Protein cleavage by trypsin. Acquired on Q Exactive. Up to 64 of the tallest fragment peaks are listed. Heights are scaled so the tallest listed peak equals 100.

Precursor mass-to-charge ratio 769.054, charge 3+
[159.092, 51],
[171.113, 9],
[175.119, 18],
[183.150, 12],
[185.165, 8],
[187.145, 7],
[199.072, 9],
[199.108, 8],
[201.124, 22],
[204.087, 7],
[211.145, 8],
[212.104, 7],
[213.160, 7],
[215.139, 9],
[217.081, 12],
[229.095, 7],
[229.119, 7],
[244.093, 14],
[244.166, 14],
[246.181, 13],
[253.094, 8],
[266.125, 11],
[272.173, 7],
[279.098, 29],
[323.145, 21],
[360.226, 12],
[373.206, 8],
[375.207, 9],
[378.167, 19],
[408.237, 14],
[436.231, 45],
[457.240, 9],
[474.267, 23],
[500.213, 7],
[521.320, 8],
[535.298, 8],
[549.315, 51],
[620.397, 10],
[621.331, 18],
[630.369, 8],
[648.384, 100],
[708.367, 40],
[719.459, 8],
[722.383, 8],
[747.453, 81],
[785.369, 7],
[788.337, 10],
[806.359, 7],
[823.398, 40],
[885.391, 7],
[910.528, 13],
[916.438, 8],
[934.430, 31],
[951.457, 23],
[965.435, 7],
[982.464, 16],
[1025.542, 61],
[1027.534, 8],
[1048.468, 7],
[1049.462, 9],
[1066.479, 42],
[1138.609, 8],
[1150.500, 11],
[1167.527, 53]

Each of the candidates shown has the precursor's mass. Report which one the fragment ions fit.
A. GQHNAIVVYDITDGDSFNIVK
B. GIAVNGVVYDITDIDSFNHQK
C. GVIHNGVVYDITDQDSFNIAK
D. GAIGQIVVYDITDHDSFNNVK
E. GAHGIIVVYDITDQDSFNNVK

GAHGIIVVYDITDQDSFNNVK, candidate E. The b and y ions that match come to 2 for A, 1 for B, 0 for C, 7 for D and 17 for E.

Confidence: almost certain, 99%
Annotated peaks:
171.113 → int GI
185.165 → int IV-CO
187.145 → int IT-CO
199.072 → int TD-H2O
201.124 → int DI-CO
213.160 → int IV
215.139 → int IT
217.081 → int TD
229.095 → int NN
229.119 → int DI
244.093 → int DQ
246.181 → y(2)+
266.125 → b(3)+
279.098 → int YD
323.145 → b(4)+
360.226 → y(3)+
378.167 → int VYD
408.237 → a(5)+
436.231 → b(5)+
457.240 → y(4)-NH3+
474.267 → y(4)+
521.320 → a(6)+
549.315 → b(6)+
621.331 → y(5)+
630.369 → b(7)-H2O+
648.384 → b(7)+
708.367 → y(6)+
719.459 → a(8)+
747.453 → b(8)+
806.359 → y(7)-NH3+
823.398 → y(7)+
916.438 → b(17)++
934.430 → y(8)-NH3+
951.457 → y(8)+
1025.542 → b(10)+
1048.468 → y(9)-H2O+
1049.462 → y(9)-NH3+
1066.479 → y(9)+
1150.500 → y(10)-NH3+
1167.527 → y(10)+